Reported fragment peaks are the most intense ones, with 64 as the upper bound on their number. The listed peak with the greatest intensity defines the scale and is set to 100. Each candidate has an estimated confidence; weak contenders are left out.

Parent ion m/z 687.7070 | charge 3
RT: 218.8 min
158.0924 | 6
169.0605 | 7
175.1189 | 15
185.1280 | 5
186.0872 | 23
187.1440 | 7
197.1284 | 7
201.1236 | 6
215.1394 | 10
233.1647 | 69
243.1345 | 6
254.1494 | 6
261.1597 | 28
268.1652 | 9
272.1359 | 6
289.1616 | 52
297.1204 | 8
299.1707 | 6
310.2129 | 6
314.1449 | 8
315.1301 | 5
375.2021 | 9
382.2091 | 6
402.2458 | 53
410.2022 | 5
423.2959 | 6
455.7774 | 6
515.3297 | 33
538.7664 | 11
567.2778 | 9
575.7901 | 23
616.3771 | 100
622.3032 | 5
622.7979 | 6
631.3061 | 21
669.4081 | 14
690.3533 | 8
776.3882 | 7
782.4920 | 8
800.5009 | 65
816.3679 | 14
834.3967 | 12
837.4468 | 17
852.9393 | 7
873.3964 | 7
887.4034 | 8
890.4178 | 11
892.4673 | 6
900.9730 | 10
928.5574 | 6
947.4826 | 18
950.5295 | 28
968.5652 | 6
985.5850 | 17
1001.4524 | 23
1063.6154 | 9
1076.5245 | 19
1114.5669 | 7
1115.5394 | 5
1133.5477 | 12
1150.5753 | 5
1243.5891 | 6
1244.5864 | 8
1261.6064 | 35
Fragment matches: 175.1189 -> y1 +R, 289.1616 -> y3 +GG, 402.2458 -> y4 +L, 515.3297 -> y5 +L, 616.3771 -> y6 +T, 800.5009 -> y8 +IA, 928.5574 -> y9 +Q, 985.5850 -> y10 +G, 900.9730 -> y17++, 261.1597 -> b2 +FL, 375.2021 -> b3 +N, 834.3967 -> b7, 947.4826 -> b8 +L, 1076.5245 -> b9 +E, 538.7664 -> b9++, 1133.5477 -> b10 +G, 567.2778 -> b10++, 1261.6064 -> b11 +Q, 631.3061 -> b11++, 158.0924 -> y1-NH3, 272.1359 -> y3-NH3, 669.4081 -> y7-H2O, 782.4920 -> y8-H2O, 455.7774 -> y9-H2O++, 892.4673 -> y17-NH3++, 1115.5394 -> b10-H2O, 1243.5891 -> b11-H2O, 1244.5864 -> b11-NH3, 622.3032 -> b11-H2O++, 622.7979 -> b11-NH3++, 233.1647 -> a2, 185.1280 -> internal IA, 186.0872 -> internal GQ, 187.1440 -> internal TL-CO, 197.1284 -> internal TL-H2O, 215.1394 -> internal TL, 243.1345 -> internal LE, 297.1204 -> internal EGQ-H2O, 299.1707 -> internal GQI, 315.1301 -> internal EGQ
Ranking:
- FLNSKEDLEGQIATLLGGR (99%)
PTMs: none; Share of listed intensity explained: 76%; Backbone bonds with an ion: 12 of 18; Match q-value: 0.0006; Precursor neutral mass: 2060.099 Da

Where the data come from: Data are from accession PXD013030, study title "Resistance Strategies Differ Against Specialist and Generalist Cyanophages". The sample: organism: Synechococcus; treatment: cyanophage infection. Protein digestion was performed with trypsin. Spectra were recorded on Q Exactive using HCD fragmentation.